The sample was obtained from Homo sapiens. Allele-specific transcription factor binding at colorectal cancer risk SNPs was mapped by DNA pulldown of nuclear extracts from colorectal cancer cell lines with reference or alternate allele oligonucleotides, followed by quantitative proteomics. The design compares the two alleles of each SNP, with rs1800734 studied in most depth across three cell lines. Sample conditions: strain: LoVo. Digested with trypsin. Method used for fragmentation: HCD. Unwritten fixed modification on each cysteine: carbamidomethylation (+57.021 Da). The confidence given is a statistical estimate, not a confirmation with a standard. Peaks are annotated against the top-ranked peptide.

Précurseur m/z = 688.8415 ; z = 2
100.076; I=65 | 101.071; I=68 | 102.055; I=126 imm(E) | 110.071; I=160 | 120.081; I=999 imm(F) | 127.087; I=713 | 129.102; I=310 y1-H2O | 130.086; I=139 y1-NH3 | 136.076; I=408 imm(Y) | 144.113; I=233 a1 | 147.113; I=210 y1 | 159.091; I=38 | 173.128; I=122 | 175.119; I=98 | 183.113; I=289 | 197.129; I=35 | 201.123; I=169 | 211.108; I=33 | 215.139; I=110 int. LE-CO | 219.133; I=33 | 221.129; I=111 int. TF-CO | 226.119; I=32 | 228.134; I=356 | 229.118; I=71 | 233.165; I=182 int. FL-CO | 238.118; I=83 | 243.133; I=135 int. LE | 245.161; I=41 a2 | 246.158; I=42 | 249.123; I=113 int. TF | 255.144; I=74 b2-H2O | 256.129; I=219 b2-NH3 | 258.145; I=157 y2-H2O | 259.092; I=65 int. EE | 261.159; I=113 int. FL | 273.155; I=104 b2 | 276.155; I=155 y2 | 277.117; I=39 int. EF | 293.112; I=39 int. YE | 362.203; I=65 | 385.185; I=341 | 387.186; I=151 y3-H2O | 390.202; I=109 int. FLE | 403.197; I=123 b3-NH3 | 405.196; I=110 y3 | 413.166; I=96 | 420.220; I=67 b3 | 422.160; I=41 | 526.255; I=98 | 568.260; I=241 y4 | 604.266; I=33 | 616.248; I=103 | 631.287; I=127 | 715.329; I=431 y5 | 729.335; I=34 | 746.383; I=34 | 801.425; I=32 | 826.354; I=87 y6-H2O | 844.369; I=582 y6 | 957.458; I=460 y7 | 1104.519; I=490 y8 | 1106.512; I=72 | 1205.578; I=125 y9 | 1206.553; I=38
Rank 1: [Carbamyl]-KTFLEFYEEK (99%)
Modifications: carbamylation on the N-terminus
Matched intensity: 67%
Backbone bonds with an ion: 9 of 9
Protein match: mRNA cap guanine-N(7) methyltransferase (RNMT, O43148)
Location: 393-402
Order not shown by the fragments: none